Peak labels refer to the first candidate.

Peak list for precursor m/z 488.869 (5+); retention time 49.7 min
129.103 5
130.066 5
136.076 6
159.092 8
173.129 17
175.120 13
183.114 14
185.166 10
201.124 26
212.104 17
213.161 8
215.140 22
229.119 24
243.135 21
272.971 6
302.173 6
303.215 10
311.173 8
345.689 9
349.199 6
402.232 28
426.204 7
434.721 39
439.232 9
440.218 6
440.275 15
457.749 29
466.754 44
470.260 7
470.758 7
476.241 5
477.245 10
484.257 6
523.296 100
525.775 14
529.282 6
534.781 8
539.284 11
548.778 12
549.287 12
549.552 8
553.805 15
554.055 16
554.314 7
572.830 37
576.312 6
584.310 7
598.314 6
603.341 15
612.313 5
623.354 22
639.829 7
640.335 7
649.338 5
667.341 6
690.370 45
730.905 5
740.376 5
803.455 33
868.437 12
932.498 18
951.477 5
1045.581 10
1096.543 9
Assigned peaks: 175.120 -> y1 +R | 303.215 -> y2 +K | 440.275 -> y3 +H | 603.341 -> y4 +Y | 302.173 -> y4 2+ | 690.370 -> y5 +S | 345.689 -> y5 2+ | 803.455 -> y6 +L | 402.232 -> y6 2+ | 932.498 -> y7 +E | 466.754 -> y7 2+ | 1045.581 -> y8 +L | 523.296 -> y8 2+ | 349.199 -> y8 3+ | 572.830 -> y9 2+ +V | 623.354 -> y10 2+ +T | 229.119 -> b2 +LD | 440.218 -> b4 +PN | 539.284 -> b5 +V | 667.341 -> b6 +Q | 1096.543 -> b9 +KWD | 548.778 -> b9 2+ | 598.314 -> b10 2+ +V | 457.749 -> y7-H2O 2+ | 649.338 -> b6-H2O | 639.829 -> b11-H2O 2+ | 201.124 -> a2 | 185.166 -> internal VL-CO | 212.104 -> internal PN | 213.161 -> internal VL | 215.140 -> internal LE-CO | 243.135 -> internal LE | 311.173 -> internal PNV | 426.204 -> internal DPNV | 439.232 -> internal PNVQ | 529.282 -> internal KWDV | 136.076 -> Imm-Y | 159.092 -> Imm-W | 640.335 -> b11-H2O 2+ iso1
Candidates, best first:
1. LDPNVQKWDVTVLELSYHKR: 99%
Formula: C111H174N30O32
Share of listed intensity explained: 73%
Bond coverage: 15 of 19
Source protein: Parafibromin (CDC73, Q6P1J9)
Residues: 485-504
Neutral mass: 2439.309 Da

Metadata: Sample: Homo sapiens. Proteins were proteolysed with trypsin. Fragmentation by HCD.